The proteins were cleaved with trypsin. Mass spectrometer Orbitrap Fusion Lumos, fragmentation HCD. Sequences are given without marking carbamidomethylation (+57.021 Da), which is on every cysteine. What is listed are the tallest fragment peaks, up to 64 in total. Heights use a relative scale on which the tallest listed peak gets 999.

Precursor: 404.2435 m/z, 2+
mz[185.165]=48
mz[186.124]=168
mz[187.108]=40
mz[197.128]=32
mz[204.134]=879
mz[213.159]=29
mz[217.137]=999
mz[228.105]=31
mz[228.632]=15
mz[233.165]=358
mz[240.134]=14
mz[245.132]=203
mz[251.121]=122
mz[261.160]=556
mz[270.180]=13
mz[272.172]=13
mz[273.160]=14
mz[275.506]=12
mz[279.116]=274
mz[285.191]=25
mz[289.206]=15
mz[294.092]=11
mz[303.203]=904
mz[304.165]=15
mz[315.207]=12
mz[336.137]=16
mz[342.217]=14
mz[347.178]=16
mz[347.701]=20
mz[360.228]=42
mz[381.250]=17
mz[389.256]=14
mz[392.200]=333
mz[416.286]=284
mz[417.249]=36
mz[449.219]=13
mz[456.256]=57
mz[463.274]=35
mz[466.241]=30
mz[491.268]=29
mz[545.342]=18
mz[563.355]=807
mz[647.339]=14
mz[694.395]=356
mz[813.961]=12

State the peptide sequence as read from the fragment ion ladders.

Precursor at m/z 404.2435 and 2+, hence neutral mass 806.472 Da.

y series, C-terminal residue first, counted from water plus a proton (19.018):
y2 204.134: +185.116 = possibly G + K
y3 303.203: +99.069 = V
y4 416.286: +113.083 = L/I
y5 563.355: +147.069 = F
y6 694.395: +131.040 = M
End of the y ladder to MH+: 113.08 = L/I

b-ion series, N-terminus onward, starting at 1.007 (a proton):
b2 245.132: +244.125 = possibly F + P, or L/I + M
b3 392.200: +147.068 = F

Partial sequence: LMFLV(185.116 Da). Mass does not tell L from I, so L stands for either.

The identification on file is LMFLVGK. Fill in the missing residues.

Gap 185.116 -> GK (185.116)
Total: 806.472 Da calculated, 806.472 Da from the precursor.

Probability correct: 99%
Identified fragments:
204.134 → y2+
303.203 → y3+
416.286 → y4+
563.355 → y5+
694.395 → y6+
347.701 → y6++
245.132 → b2+
392.200 → b3+
186.124 → y2-H2O+
187.108 → y2-NH3+
285.191 → y3-H2O+
217.137 → a2+
185.165 → int LV-CO
213.159 → int LV
233.165 → int FL-CO
251.121 → int MF-CO
261.160 → int FL
270.180 → int LVG
279.116 → int MF
360.228 → int FLV
417.249 → int FLVG
491.268 → int MFLV